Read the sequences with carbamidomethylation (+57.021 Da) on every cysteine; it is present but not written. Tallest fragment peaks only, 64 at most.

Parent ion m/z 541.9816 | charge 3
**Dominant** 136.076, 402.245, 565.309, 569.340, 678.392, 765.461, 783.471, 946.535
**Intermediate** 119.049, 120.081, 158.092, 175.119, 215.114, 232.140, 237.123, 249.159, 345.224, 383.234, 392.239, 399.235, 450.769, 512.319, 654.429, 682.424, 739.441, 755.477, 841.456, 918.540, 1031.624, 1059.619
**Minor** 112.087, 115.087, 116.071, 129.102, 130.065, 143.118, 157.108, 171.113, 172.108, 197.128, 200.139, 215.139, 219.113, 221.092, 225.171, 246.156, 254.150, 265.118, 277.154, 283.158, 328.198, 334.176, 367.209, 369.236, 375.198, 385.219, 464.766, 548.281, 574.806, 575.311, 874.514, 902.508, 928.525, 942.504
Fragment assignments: 175.119 = y1; 232.140 = y2; 345.224 = y3; 402.245 = y4; 565.309 = y5; 283.158 = y5^2; 678.392 = y6; 841.456 = y7; 942.504 = y8; 399.235 = b3; 512.319 = b4; 569.340 = b5; 682.424 = b6; 783.471 = b7; 392.239 = b7^2; 946.535 = b8; 1059.619 = b9; 157.108 = y1-H2O; 158.092 = y1-NH3; 215.114 = y2-NH3; 328.198 = y3-NH3; 385.219 = y4-NH3; 548.281 = y5-NH3; 765.461 = b7-H2O; 383.234 = b7-H2O^2; 928.525 = b8-H2O; 464.766 = b8-H2O^2; 654.429 = a6; 755.477 = a7; 918.540 = a8; 1031.624 = a9; 143.118 = IG-CO internal; 171.113 = IG internal; 197.128 = LT-H2O internal; 215.139 = LT internal; 221.092 = YG internal; 237.123 = TY-CO internal; 249.159 = YI-CO internal; 265.118 = TY internal; 277.154 = YI internal; 334.176 = IYG internal; 112.087 = Imm-R-NH3; 136.076 = Imm-Y
Call: RIEIGLTYIYGIGR
Estimated confidence: secure, 99%
Mods: none
Theoretical neutral mass: 1622.9144 Da
Error: +5.3 ppm
Explained intensity: 90%
Cleavages seen: 11 of 13
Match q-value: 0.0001
Measured neutral mass: 1622.923 Da

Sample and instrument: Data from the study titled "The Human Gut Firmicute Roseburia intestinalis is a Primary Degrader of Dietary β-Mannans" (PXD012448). Organism: Roseburia intestinalis L1-82. Sample conditions: strain: L1-82; genome: PRJNA30005; medium: YCFA with 0.5% glucose; time: mid-exponential phase. Proteolysis was carried out with trypsin. Mass spectrometer Q Exactive, fragmentation HCD.